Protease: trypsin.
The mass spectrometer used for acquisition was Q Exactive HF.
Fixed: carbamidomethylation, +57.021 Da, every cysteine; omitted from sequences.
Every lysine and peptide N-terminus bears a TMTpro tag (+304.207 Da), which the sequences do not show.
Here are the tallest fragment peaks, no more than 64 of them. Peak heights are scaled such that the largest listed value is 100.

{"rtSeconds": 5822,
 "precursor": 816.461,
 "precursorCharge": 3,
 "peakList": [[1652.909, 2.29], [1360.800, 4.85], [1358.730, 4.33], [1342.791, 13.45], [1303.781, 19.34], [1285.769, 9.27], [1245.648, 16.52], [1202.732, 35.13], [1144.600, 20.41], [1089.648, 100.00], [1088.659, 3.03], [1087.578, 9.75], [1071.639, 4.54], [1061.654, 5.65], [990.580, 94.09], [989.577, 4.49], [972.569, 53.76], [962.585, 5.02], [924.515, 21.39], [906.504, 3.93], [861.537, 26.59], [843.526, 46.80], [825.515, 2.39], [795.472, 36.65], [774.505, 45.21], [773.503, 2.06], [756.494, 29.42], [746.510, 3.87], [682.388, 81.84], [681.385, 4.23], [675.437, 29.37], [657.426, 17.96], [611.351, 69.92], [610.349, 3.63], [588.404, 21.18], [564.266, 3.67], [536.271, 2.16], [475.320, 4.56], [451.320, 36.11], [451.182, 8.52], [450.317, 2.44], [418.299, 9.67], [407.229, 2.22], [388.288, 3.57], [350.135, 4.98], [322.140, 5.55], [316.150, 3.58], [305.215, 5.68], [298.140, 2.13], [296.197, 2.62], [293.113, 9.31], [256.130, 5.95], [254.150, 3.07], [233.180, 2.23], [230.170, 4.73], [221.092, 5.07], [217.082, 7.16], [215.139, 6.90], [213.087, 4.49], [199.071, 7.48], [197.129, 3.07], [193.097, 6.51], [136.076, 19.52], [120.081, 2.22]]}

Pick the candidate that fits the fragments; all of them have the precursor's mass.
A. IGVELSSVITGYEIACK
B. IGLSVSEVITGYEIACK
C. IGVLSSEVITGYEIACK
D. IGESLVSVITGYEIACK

Candidate B, IGLSVSEVITGYEIACK. b and y ion matches: 17 for A, 21 for B, 19 for C and 17 for D.

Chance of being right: 99%
Fragment annotation: {"136.076": "imm. Y", "193.097": "int GY-28", "197.129": "int IT-18", "199.071": "int SE-18", "215.139": "int IT", "217.082": "int SE", "221.092": "int GY", "293.113": "int YE", "298.140": "int VSE-18", "305.215": "cleaved tag", "316.150": "int VSE", "322.140": "int TGY", "350.135": "int GYE", "418.299": "b1", "451.182": "int TGYE", "451.320": "y1", "475.320": "b2", "588.404": "b3", "611.351": "y2", "657.426": "b4-18", "675.437": "b4", "682.388": "y3", "746.510": "a5", "756.494": "b5-18", "774.505": "b5", "795.472": "y4", "843.526": "b6-18", "861.537": "b6", "906.504": "y5-18", "924.515": "y5", "962.585": "a7", "972.569": "b7-18", "990.580": "b7", "1061.654": "a8", "1071.639": "b8-18", "1087.578": "y6", "1089.648": "b8", "1144.600": "y7", "1202.732": "b9", "1245.648": "y8", "1285.769": "b10-18", "1303.781": "b10", "1342.791": "b11-18", "1358.730": "y9", "1360.800": "b11", "1652.909": "b13"}